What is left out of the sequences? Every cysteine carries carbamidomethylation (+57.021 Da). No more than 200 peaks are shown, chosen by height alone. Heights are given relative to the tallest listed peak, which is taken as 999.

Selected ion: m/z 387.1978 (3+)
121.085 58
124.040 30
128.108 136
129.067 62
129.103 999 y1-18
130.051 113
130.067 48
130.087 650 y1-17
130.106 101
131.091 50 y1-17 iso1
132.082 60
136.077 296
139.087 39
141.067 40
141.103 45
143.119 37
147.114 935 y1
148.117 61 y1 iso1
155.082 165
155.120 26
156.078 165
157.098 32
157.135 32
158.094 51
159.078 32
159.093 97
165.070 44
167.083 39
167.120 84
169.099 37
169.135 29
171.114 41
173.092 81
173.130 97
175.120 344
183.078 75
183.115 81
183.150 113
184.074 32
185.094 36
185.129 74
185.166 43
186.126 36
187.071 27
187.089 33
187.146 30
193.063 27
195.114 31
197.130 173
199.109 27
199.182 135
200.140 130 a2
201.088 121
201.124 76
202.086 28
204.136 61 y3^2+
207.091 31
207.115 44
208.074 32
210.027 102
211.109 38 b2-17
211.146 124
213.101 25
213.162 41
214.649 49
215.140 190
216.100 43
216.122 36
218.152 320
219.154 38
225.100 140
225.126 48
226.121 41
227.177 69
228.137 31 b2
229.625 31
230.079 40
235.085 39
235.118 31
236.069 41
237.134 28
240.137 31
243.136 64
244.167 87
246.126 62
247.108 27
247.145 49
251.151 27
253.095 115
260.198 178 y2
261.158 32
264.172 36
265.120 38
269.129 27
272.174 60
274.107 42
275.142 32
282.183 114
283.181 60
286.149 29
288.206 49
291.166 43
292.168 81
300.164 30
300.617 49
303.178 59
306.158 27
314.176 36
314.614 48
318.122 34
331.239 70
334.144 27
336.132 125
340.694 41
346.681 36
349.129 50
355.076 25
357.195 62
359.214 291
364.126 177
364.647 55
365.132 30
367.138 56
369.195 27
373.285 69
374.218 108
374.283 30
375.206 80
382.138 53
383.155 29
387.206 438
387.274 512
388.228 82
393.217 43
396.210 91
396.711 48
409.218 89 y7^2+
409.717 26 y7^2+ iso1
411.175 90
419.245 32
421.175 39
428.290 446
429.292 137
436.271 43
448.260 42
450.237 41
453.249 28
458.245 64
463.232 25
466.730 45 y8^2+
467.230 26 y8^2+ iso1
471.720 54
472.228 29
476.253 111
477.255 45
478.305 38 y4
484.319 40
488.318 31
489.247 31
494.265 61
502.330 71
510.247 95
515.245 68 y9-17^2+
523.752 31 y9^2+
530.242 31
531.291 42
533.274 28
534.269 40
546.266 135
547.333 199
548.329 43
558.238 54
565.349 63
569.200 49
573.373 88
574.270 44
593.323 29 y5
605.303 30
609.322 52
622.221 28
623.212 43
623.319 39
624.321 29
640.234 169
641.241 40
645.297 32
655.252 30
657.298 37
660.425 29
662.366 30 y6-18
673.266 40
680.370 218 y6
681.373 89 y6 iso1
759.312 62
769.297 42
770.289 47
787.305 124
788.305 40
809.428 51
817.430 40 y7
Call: INDHSDAFIK (confidence 0.98)
Chemical formula: C51H78N14O17 | Theoretical neutral mass: 1158.5669 Da | Backbone bonds with an ion: 9 of 9 | Order taken from the database: none

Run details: This one is from Bombyx mori. Peptides were generated by digestion with trypsin. Instrument: Orbitrap Exploris 480; fragmentation: HCD.